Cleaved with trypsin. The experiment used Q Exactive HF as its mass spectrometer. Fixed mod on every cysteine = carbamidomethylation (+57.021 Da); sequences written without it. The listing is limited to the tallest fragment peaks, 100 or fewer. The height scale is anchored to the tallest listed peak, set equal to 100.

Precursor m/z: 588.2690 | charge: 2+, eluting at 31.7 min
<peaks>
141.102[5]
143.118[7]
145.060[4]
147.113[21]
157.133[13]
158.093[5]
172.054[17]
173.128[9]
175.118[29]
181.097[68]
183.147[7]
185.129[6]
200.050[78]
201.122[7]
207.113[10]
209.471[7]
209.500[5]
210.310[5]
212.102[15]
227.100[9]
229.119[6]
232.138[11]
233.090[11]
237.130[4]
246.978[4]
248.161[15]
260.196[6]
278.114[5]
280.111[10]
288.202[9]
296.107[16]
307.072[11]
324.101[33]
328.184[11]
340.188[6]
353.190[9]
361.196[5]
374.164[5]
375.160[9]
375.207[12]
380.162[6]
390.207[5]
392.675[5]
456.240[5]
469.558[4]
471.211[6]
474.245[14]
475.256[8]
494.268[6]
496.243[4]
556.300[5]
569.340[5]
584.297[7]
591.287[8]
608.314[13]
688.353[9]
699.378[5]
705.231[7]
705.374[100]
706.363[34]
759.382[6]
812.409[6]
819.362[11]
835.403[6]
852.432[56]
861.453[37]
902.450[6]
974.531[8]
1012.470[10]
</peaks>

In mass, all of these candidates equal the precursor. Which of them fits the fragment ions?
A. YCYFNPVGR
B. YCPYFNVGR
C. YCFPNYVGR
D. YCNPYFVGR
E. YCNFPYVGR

It is C, YCFPNYVGR. Matches among the b and y ions: 5 for A, 5 for B, 9 for C, 5 for D and 6 for E.

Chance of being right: 0.99
Peak assignments:
705.374: y6
852.432: y7
324.101: b2
175.118: y1
296.107: a2
608.314: y5
232.138: y2
1012.470: y8
688.353: y6-NH3
353.190: y6 2+
591.287: y5-NH3
494.268: y4
835.403: y7-NH3
158.093: y1-NH3